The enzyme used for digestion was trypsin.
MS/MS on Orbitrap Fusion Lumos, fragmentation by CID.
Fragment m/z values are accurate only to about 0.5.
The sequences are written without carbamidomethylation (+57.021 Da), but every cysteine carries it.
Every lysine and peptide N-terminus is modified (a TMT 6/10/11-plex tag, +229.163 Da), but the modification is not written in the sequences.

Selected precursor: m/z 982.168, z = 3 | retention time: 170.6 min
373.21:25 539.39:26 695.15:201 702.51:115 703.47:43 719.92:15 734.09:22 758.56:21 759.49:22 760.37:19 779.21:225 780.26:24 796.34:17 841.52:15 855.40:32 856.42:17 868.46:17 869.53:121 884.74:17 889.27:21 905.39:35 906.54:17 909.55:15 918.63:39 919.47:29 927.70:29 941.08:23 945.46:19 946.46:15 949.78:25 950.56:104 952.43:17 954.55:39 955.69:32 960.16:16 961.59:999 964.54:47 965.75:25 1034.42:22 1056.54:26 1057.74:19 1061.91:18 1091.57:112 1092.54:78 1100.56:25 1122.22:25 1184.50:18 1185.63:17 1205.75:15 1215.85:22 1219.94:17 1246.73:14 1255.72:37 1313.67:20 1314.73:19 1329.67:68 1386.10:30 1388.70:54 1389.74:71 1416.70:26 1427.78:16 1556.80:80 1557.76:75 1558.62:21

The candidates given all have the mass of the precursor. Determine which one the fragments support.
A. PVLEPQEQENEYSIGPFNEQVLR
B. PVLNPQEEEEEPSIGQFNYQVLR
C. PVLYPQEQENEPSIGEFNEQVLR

C, that is, PVLYPQEQENEPSIGEFNEQVLR. Matching b and y ions: 4 for A, 3 for B and 17 for C.

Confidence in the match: 99%
Explained peaks: 539.39 is b3 | 695.15 is y12^2+ | 702.51 is b4 | 703.47 is b4 isotope | 758.56 is y6 | 759.49 is y13^2+ | 779.21 is b11^2+ | 905.39 is y7 | 906.54 is y7 isotope | 918.63 is b14-H2O^2+ | 1034.42 is y8 | 1056.54 is b7 | 1057.74 is b7 isotope | 1091.57 is y9 | 1092.54 is y9 isotope | 1122.22 is y19^2+ | 1215.85 is b19^2+ | 1388.70 is y12 | 1556.80 is b11 | 1557.76 is b11 isotope